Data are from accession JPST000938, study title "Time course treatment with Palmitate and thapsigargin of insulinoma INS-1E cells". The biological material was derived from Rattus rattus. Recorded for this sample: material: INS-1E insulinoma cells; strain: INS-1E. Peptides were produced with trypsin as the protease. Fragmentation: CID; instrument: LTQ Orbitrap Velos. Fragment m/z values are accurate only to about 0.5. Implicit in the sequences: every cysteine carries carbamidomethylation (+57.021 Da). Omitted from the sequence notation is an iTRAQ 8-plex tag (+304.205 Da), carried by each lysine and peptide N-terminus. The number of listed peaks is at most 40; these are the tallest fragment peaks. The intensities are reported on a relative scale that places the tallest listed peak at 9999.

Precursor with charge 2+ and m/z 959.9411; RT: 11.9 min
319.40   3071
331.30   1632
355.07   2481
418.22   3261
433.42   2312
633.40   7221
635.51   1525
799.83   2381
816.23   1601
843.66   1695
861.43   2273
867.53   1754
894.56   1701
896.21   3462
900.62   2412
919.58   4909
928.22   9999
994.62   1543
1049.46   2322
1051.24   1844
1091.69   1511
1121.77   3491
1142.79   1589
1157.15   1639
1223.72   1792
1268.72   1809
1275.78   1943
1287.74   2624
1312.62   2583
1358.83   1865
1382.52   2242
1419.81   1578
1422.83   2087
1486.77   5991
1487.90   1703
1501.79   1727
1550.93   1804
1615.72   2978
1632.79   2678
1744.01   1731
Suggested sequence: QM[Oxidation]TM[Oxidation]ETVESQQDR (confidence 99%)
Modifications: oxidation on M2 and oxidation on M4; Elemental formula: C68[13C]7H127N22[15N]O31S2; Theoretical neutral mass: 1917.8715 Da; Error: -2.0 ppm; Share of listed intensity explained: 27%; Backbone bonds with an ion: 5 of 12; From protein: cAMP-responsive element modulator (Crem, Q03061); Order not fixed by the main ion series: M2-M4, E5-T6, V7-E8, S9-Q10, Q11-R13
Fragment annotation: 418.22 -> y3 +QDR | 633.40 -> y5 +SQ | 861.43 -> y7 +VE | 1091.69 -> y9 +ET | 1486.77 -> y12 +M[Oxidation]TM[Oxidation] | 433.42 -> b1 +Q | 1501.79 -> b10 | 1268.72 -> b8-H2O | 1487.90 -> y12 M+1